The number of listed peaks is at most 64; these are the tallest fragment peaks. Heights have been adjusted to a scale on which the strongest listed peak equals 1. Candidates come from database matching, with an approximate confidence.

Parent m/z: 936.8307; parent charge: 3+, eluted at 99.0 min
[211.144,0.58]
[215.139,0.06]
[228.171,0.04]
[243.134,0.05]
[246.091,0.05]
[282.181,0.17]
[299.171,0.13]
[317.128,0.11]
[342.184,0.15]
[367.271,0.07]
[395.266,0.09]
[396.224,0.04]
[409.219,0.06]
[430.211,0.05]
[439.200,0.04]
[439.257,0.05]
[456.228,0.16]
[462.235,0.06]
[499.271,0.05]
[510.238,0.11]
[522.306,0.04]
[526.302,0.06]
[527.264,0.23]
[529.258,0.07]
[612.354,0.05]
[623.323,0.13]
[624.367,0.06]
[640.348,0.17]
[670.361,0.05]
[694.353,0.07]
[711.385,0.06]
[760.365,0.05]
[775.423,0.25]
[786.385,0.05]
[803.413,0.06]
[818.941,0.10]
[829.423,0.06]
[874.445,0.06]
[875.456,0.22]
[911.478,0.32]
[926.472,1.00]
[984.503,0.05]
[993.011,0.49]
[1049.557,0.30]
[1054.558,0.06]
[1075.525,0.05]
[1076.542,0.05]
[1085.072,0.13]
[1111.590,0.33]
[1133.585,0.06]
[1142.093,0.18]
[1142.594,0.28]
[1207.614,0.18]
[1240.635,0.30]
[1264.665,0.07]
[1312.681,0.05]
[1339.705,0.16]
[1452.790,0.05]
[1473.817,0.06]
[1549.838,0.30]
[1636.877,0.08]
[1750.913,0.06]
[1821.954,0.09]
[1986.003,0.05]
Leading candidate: LAPLMNALYANSPIVEGKPSGYLSFR [99%]
Modifications: none
Error: +0.8 ppm
Matched intensity: 88%
Cleavages seen: 20 of 25
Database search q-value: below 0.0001
Observed mass: 2807.470 Da
Residues the ladder does not order: L1-A2, S20-Y22, S24-R26
Fragment ions: int(PL) at 211.144 | int(MN) at 246.091 | b3 at 282.181 | int(NAL) at 299.171 | int(MNA) at 317.128 | int(PLM) at 342.184 | a4 at 367.271 | b4 at 395.266 | y3 at 409.219 | int(LMNA) at 430.211 | int(PIVE) at 439.257 | int(PLMN) at 456.228 | int(NALY) at 462.235 | y4 at 522.306 | b5 at 526.302 | int(PLMNA) at 527.264 | a6 at 612.354 | b6-NH3 at 623.323 | b6 at 640.348 | y12 2+ at 670.361 | b7-NH3 at 694.353 | b7 at 711.385 | y14 2+ at 775.423 | y15 2+ at 818.941 | y7 at 829.423 | y24 3+ at 875.456 | y17 2+ at 911.478 | y8 at 926.472 | y18-NH3 2+ at 984.503 | y18 2+ at 993.011 | y19 2+ at 1049.557 | y9 at 1054.558 | y20 2+ at 1085.072 | y10 at 1111.590 | y21-NH3 2+ at 1133.585 | y21 2+ at 1142.093 | y21 2+ isotope at 1142.594 | y22 2+ at 1207.614 | y11 at 1240.635 | y24 2+ at 1312.681 | y12 at 1339.705 | y13 at 1452.790 | y14 at 1549.838 | y15 at 1636.877 | y16 at 1750.913 | y17 at 1821.954

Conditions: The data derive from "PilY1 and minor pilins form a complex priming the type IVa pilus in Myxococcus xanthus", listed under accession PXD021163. Organism: Myxococcus xanthus DK 1622. The sample: strain: DK1622 derivative. The proteins had been digested by trypsin. Data acquired on Q Exactive.